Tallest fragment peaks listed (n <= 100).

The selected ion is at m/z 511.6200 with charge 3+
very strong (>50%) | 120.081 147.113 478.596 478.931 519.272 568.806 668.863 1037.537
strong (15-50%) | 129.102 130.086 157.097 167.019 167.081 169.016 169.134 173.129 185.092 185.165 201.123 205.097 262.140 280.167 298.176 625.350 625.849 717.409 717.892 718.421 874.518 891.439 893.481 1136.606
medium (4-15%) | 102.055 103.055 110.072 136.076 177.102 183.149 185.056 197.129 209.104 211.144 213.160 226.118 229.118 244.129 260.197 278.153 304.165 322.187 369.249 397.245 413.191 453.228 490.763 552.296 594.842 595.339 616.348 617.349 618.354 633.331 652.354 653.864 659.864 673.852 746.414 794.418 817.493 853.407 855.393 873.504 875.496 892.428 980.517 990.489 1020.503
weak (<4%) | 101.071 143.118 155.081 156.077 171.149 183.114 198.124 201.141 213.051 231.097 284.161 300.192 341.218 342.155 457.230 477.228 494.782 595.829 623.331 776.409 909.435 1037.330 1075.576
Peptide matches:
- VPSLVGSFIRSQN[Deamidated]K (secure, 98%)
PTMs: deamidation on N13
Calculated monoisotopic mass: 1531.8358 Da
Intensity explained: 54%
Backbone bonds with an ion: 12 of 13
Protein: Glutathione S-transferase omega-1 (GSTO1, P78417)
Protein's organism: Homo sapiens
Residues the ladder does not order: S11-Q12
Fragment annotation: 147.113 -> y1+, 262.140 -> y2+, 477.228 -> y4+, 633.331 -> y5+, 746.414 -> y6+, 893.481 -> y7+, 980.517 -> y8+, 490.763 -> y8++, 1037.537 -> y9+, 519.272 -> y9++, 1136.606 -> y10+, 568.806 -> y10++, 625.350 -> y11++, 668.863 -> y12++, 478.596 -> y13+++, 197.129 -> b2+, 284.161 -> b3+, 397.245 -> b4+, 129.102 -> y1-H2O+, 130.086 -> y1-NH3+, 244.129 -> y2-H2O+, 1020.503 -> y9-NH3+, 616.348 -> y11-H2O++, 659.864 -> y12-H2O++, 169.134 -> a2+, 369.249 -> a4+, 280.167 -> internal PSL-H2O, 298.176 -> internal PSL, 300.192 -> internal SLV, 101.071 -> Imm-Q, 120.081 -> Imm-F, 478.931 -> y13+++ isotope, 625.849 -> y11++ isotope

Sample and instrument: Sample origin: Homo sapiens. The sample: method: Q Exactive, LC-MS/MS. Digested with trypsin. These are HCD spectra.